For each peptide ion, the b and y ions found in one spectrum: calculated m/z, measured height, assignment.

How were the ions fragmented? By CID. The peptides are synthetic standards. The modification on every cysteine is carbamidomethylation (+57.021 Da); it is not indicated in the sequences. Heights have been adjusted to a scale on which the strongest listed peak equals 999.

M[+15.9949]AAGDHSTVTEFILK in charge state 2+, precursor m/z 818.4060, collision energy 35
260.20 175 y2
290.12 51 b3
347.14 21 b4
373.28 113 y3
443.69 21 b9++
462.17 155 b5
494.21 21 b10++
520.35 402 y4
558.73 258 b11++
587.83 247 y10++
599.22 216 b6
632.27 566 b12++
645.34 41 y11++
649.39 113 y5
673.85 319 y12++
686.26 124 b7
688.81 185 b13++
709.37 999 y13++
744.89 165 y14++
750.44 463 y6
849.51 165 y7
886.37 288 b9
950.56 340 y8
987.42 72 b10
1037.59 762 y9
1116.46 463 b11
1174.65 659 y10
1263.53 371 b12
1289.67 113 y11
1346.70 371 y12
1376.62 412 b13
1417.73 113 y13
1488.77 21 y14
1489.70 258 b14

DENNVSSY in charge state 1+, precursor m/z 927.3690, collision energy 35
359.12 20 b3
455.21 20 y4
473.16 120 b4
569.26 20 y5
572.23 999 b5
659.26 180 b6
683.30 50 y6
746.30 230 b7

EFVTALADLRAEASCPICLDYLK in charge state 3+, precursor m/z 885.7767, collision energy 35
269.65 22 y4++
277.12 43 b2
326.19 22 y5++
376.19 43 b3
423.26 65 y3
477.23 22 b4
511.27 217 y8++
538.29 65 y4
548.27 87 b5
558.81 22 b10++
591.29 152 y9++
594.32 43 b11++
634.80 65 y10++
651.37 109 y5
658.85 130 b12++
661.36 109 b6
670.32 174 y11++
694.36 348 b13++
732.39 109 b7
734.84 43 y12++
737.88 217 b14++
770.36 174 y13++
811.40 348 y6
817.90 87 b15++
847.42 109 b8
848.41 521 y14++
866.42 87 b16++
904.96 87 y15++
922.96 152 b17++
924.49 109 y7
960.50 109 b9
962.47 413 y16++
997.99 739 y17++
1002.98 130 b18++
1021.54 999 y8
1054.53 630 y18++
1059.52 65 b19++
1090.05 152 y19++
1116.60 109 b10
1140.57 543 y20++
1181.57 195 y9
1187.64 65 b11
1190.11 195 y21++
1198.57 65 b21++
1255.11 87 b22++
1268.60 130 y10
1316.68 130 b12
1339.64 65 y11
1387.72 65 b13
1474.75 65 b14
1539.72 22 y13
1634.78 43 b15

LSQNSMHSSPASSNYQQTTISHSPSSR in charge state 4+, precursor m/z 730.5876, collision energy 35
329.18 10 b3
335.67 10 y6++
379.18 10 y7++
399.68 20 b7++
435.73 20 y8++
443.22 30 b4
446.24 60 y4
486.71 130 b9++
497.91 10 y13+++
530.26 40 b5
533.27 50 y5
535.24 30 b10++
536.77 40 y10++
564.94 50 y15+++
570.76 170 b11++
593.95 80 y16+++
600.80 70 y11++
614.27 90 b12++
649.98 999 y18+++
657.79 60 b13++
664.83 230 y12++
670.33 50 y6
678.99 50 y19+++
708.00 40 y20+++
714.81 50 b14++
746.36 270 y13++
753.68 80 y21+++
757.36 70 y7
796.34 80 b15++
797.36 120 y22+++
798.36 40 b7
803.38 280 y14++
826.38 140 y23+++
846.90 340 y15++
857.72 20 b24+++
860.37 40 b16++
864.39 270 y24+++
870.44 20 y8
885.39 10 b8
886.73 20 b25+++
890.42 609 y16++
907.08 440 y25+++
915.74 10 b26+++
924.40 100 b17++
925.93 200 y17++
936.09 539 y26+++
971.49 20 y9
972.42 320 b9
974.93 669 b18++
1017.98 50 y19++
1061.49 60 y20++
1072.54 10 y10
1140.51 50 b11
1200.60 10 y11
1227.54 20 b12

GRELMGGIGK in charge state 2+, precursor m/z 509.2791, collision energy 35
147.11 31 y1
204.13 371 y2
214.13 31 b2
281.65 10 y6++
294.15 41 b5++
317.22 155 y3
338.20 10 y7++
343.17 51 b3
351.17 21 b7++
374.24 93 y4
407.72 31 b8++
431.26 803 y5
436.23 41 b9++
456.26 72 b4
480.77 41 y9++
562.30 113 y6
587.30 577 b5
644.32 299 b6
675.39 62 y7
701.34 999 b7
804.43 134 y8
814.42 989 b8
871.45 546 b9

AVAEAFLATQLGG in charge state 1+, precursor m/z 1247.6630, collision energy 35
589.30 20 b6
659.37 10 y7
702.38 100 b7
773.42 150 b8
874.47 140 b9
1002.53 320 b10
1077.56 10 y11
1115.61 999 b11
1172.63 390 b12

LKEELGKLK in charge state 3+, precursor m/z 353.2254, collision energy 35
130.60 20 y2++
147.11 150 y1
186.12 40 b3++
194.65 20 y3++
223.16 80 y4++
242.19 200 b2
250.64 30 b4++
260.20 80 y2
279.70 350 y5++
307.18 220 b5++
335.69 170 b6++
344.22 490 y6++
371.23 140 b3
388.29 100 y3
399.74 999 b7++
408.74 549 y7++
445.31 629 y4
456.28 200 b8++
472.79 789 y8++
500.27 260 b4
558.40 110 y5
613.36 20 b5
670.38 30 b6
687.44 10 y6
798.47 20 b7
816.48 20 y7

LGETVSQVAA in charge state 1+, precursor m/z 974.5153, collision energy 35
401.20 10 b4
475.25 30 y5
500.27 40 b5
574.32 20 y6
587.30 30 b6
675.37 40 y7
715.36 180 b7
814.43 999 b8
885.47 909 b9

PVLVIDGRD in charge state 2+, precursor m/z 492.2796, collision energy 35
197.13 340 b2
310.21 370 b3
347.17 270 y3
394.22 20 y7++
409.28 360 b4
425.76 210 b8++
443.75 30 y8++
462.19 280 y4
522.36 120 b5
575.28 689 y5
637.39 160 b6
674.35 579 y6
787.43 999 y7
886.50 50 y8

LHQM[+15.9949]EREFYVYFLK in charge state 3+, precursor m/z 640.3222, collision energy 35
251.15 158 b2
260.20 13 y2
379.21 39 b3
407.27 26 y3
470.72 53 b7++
526.24 13 b4
544.25 53 b8++
570.33 39 y4
625.78 92 b9++
632.84 53 y9++
669.40 39 y5
675.32 118 b10++
697.36 39 y10++
756.85 158 b11++
770.88 79 y11++
830.38 158 b12++
832.46 79 y6
834.91 999 y12++
886.93 13 b13++
903.44 79 y13++
979.53 13 y7
1108.57 13 y8

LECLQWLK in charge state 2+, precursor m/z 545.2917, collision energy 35
243.13 240 b2
260.20 50 y2
403.16 140 b3
424.23 160 y6++
446.28 180 y3
488.75 60 y7++
516.25 70 b4
574.33 180 y4
644.31 70 b5
687.42 190 y5
830.39 70 b6
847.45 999 y6
943.47 150 b7
976.49 50 y7